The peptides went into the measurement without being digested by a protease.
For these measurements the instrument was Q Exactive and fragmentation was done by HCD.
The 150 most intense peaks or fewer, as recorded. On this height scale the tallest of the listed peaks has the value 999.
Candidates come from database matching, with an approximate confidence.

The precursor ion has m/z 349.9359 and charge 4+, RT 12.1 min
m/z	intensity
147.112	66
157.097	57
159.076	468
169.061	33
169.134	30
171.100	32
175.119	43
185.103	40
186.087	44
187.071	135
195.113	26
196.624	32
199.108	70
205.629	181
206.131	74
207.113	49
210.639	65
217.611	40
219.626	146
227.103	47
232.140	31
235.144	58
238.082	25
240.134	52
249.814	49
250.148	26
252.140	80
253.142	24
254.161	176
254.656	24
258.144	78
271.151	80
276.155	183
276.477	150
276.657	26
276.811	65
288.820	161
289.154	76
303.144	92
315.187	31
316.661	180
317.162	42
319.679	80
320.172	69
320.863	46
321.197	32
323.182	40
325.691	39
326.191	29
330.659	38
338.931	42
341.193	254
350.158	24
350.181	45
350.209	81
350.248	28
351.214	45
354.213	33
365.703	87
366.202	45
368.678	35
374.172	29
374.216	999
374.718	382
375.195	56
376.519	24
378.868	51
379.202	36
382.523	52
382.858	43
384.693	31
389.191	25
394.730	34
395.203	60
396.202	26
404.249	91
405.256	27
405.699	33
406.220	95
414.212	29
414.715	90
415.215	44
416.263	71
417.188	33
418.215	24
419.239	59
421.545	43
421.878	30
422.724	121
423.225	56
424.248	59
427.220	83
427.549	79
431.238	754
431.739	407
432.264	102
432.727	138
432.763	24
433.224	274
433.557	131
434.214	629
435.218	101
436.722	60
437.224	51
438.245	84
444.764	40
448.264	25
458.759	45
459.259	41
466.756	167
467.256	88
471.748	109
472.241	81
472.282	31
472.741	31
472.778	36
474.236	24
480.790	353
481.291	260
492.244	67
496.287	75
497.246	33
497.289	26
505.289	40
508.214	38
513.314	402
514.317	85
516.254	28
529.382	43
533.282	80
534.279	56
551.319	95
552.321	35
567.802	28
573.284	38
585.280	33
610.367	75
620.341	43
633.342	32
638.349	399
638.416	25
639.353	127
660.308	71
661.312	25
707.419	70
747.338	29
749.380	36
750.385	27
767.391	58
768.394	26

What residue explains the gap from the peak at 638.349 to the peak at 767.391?
Taking the difference yields 129.042, in agreement with glutamate (E), residue mass 129.043.

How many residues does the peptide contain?
The peptide is 11 residues long.

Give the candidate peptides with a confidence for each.
1. VYRNPESFKEK - near certain

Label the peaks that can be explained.
y1 = 147.112; a2 = 235.144; y2-H2O = 258.144; y2 = 276.155; y7 3+ = 288.820; y7 3+ isotope = 289.154; y5 2+ = 319.679; y6-H2O 2+ = 375.195; y9 3+ = 378.868; y9 3+ isotope = 379.202; y3 = 404.249; y3 isotope = 405.256; b3 = 419.239; y7 2+ = 432.727; y10 3+ = 433.224; y10 3+ isotope = 433.557; b8 2+ = 497.246; a4 = 505.289; b4-NH3 = 516.254; b4 = 533.282; y4 = 551.319; y4 isotope = 552.321; y9 2+ = 567.802; y5-H2O = 620.341; y5 = 638.349; y5 isotope = 639.353; y6-H2O = 749.380; y6-H2O isotope = 750.385; y6 = 767.391; y6 isotope = 768.394

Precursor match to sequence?
By calculation the m/z is 349.9359, which means an error of -0.1 ppm.

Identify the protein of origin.
HIG1 domain family member 2A, mitochondrial (HIGD2A, Q9BW72), residues 28 to 38.

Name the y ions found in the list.
y1, y2, y3, y4, y5, y6, y7, y9 and y10.

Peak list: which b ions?
b3, b4 and b8.